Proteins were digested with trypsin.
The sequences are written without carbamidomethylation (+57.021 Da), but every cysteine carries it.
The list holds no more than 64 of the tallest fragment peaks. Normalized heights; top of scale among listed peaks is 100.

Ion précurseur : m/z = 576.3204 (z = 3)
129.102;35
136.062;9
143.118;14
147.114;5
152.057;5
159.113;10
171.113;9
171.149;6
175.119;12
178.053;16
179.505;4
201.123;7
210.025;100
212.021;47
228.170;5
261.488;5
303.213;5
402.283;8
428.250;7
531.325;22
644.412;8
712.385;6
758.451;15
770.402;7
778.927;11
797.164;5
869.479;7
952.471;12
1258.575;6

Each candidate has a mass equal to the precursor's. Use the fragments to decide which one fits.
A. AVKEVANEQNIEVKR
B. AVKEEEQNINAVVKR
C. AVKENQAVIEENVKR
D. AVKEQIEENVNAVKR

AVKEVANEQNIEVKR, option A. Match counts for b and y ions: 9 for A, 6 for B, 6 for C and 6 for D.

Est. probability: 0.99
Fragment matches: 175.12 -> y1 +R | 303.21 -> y2 +K | 402.28 -> y3 +V | 531.33 -> y4 +E | 644.41 -> y5 +I | 758.45 -> y6 +N | 778.93 -> y13²⁺ | 171.11 -> b2 +AV | 428.25 -> b4 +KE | 869.48 -> y7-NH3 | 770.40 -> y13-NH3²⁺ | 952.47 -> b9-NH3 | 143.12 -> a2